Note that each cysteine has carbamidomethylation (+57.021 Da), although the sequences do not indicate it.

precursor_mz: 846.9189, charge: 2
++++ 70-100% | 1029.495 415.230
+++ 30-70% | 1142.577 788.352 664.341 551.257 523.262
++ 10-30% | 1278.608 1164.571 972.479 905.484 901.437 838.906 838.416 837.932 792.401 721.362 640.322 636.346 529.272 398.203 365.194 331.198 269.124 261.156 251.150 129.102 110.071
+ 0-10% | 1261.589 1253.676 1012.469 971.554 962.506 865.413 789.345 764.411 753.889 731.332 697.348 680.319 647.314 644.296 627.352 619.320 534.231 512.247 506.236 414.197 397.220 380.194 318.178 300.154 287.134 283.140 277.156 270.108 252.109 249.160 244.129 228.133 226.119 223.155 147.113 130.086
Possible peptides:
1. ADLNHLGALGSDNPGNK - very strong
Theoretical neutral mass: 1691.8227 Da | Precursor error: +0.3 ppm | Share of listed intensity explained: 83% | Order not fixed by the main ion series: A1-D2
Assignments: 415.230 is y(4); 1029.495 is y(11); 551.257 is b(5); 523.262 is a(5); 664.341 is b(6); 788.352 is y(8); 1142.577 is y(12); 529.272 is y(5); 792.401 is b(8); 636.346 is a(6); 1278.608 is b(13); 398.203 is y(4)-NH3; 640.322 is y(13)^2; 901.437 is y(9); 905.484 is b(9); 129.102 is y(1)-H2O; 261.156 is y(2); 110.071 is imm H; 269.124 is int NPG; 721.362 is b(7); 1164.571 is b(12); 365.194 is int LNH; 972.479 is y(10); 251.150 is int HL; 753.889 is y(15)^2; 318.178 is y(3); 252.109 is int NH; 228.133 is int LN; 147.113 is y(1); 647.314 is b(6)-NH3; 397.220 is y(4)-H2O; 512.247 is y(5)-NH3; 1261.589 is b(13)-NH3; 962.506 is b(10); 244.129 is y(2)-NH3; 300.154 is b(3); 1012.469 is y(11)-NH3; 534.231 is b(5)-NH3; 731.332 is y(7); 697.348 is y(14)^2; 414.197 is b(4); 223.155 is int HL-CO; 644.296 is y(6); 130.086 is y(1)-NH3

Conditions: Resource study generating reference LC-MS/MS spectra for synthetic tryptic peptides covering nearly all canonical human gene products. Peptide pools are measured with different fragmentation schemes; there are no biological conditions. Conditions of this sample: run type: standard. Fragmentation method: HCD. Origin: chemical peptide synthesis.